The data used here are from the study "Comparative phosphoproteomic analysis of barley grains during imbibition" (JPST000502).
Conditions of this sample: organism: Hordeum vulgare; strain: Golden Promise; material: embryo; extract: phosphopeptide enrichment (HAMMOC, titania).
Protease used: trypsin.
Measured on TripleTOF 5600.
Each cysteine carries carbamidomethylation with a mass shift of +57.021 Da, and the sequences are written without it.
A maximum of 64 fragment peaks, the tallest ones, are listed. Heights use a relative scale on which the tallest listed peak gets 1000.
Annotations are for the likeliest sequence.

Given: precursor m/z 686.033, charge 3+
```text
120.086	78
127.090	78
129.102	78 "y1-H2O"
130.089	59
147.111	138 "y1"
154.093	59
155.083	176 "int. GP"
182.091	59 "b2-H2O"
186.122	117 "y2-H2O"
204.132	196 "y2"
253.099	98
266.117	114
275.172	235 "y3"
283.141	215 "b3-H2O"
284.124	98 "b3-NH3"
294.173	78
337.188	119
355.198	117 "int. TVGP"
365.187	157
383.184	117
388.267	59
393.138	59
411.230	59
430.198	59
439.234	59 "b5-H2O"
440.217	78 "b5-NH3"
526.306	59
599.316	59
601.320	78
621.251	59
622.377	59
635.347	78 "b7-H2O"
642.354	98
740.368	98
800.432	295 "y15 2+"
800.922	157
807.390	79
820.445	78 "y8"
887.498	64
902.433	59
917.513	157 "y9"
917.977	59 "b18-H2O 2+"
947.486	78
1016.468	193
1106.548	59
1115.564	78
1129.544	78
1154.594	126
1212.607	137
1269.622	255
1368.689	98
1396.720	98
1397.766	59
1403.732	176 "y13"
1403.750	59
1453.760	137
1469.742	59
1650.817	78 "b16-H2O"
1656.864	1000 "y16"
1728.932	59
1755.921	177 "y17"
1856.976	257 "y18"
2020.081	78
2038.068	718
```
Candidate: QATVGPVNTDRPGLFDLAGK
Chance of being right: 0.99
Modifications: none | Matched intensity: 47% | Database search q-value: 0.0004 | Precursor neutral mass: 2055.077 Da | Order not shown by the fragments: Q1-A2, P6-V7, N8-R11, G13-L17